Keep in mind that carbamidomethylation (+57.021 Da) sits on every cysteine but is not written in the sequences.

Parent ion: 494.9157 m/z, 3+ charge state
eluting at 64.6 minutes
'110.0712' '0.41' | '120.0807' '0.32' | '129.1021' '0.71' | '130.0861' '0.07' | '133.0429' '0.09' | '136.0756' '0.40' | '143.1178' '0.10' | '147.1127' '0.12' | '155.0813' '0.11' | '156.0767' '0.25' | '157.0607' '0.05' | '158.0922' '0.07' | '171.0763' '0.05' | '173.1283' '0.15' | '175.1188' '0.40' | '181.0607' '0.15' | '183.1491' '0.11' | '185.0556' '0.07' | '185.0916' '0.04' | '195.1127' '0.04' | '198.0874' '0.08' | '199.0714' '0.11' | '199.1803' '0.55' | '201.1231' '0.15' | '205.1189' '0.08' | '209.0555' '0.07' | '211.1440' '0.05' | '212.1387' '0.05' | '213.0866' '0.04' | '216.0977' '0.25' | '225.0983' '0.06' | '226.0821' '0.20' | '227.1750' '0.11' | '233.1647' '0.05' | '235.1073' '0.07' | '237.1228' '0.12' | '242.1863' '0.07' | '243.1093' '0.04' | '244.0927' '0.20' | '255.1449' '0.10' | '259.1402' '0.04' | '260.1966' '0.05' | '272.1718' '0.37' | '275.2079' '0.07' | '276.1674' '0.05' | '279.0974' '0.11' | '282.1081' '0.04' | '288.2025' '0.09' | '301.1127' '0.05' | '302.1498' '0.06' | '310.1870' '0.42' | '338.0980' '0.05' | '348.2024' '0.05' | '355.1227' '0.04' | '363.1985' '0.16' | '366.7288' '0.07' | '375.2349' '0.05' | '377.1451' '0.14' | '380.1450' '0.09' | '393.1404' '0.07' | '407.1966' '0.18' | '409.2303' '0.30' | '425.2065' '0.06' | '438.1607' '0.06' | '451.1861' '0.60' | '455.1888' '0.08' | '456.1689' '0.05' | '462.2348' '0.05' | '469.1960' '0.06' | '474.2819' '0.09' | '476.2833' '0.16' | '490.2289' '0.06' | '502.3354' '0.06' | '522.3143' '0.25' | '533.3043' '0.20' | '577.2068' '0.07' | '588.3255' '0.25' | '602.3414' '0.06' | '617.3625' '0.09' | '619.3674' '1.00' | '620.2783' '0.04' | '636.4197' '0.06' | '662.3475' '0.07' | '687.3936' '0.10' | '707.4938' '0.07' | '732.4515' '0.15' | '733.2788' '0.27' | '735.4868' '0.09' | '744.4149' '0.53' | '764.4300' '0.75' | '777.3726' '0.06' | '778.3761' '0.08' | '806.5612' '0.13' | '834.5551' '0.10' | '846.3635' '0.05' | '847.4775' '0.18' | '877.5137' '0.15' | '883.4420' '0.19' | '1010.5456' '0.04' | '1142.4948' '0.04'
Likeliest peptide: QNETYDLPLHPR, confident, 99%
Chemical formula: C65H99N19O21
Calculated monoisotopic mass: 1481.7263 Da
Bonds covered: 9 of 11
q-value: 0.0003
Protein match: Retinal-specific phospholipid-transporting ATPase ABCA4 (ABCA4, F1MWM0)
Location: 2250-2261
Taxon: Bos taurus
Specificity: one end was not made by the enzyme
Order taken from the database: Q1-N2, E3-T4
Peak labels:
| m/z | ion |
|---|---|
| 619.37 | y5 |
| 310.19 | y5 2+ |
| 110.07 | Imm-H |
| 136.08 | Imm-Y |
| 175.12 | y1 |
| 272.17 | y2 |
| 409.23 | y3 |
| 733.28 | b6-H2O |
| 522.31 | y4 |
| 226.08 | b2-NH3 |
| 847.48 | y7 |
| 732.45 | y6 |
| 255.14 | y2-NH3 |
| 380.15 | internal TYD |
| 455.19 | b4-H2O |
| 205.12 | y3 2+ |
| 158.09 | y1-NH3 |
| 366.73 | y6 2+ |
| 602.34 | y5-NH3 |
| 225.10 | b2-H2O |
| 456.17 | b4-NH3 |
| 348.20 | internal PLH |
| 846.36 | b7-H2O |
| 355.12 | b3-NH3 |
| 243.11 | b2 |
| 1010.55 | y8 |

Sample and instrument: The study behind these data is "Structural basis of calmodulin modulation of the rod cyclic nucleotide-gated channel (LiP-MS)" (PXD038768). The sample was sourced from Bos taurus. Sample conditions: material: rod outer segment membranes. The peptides result from digestion with trypsin. Mass spectrometer Orbitrap Exploris 480, fragmentation HCD.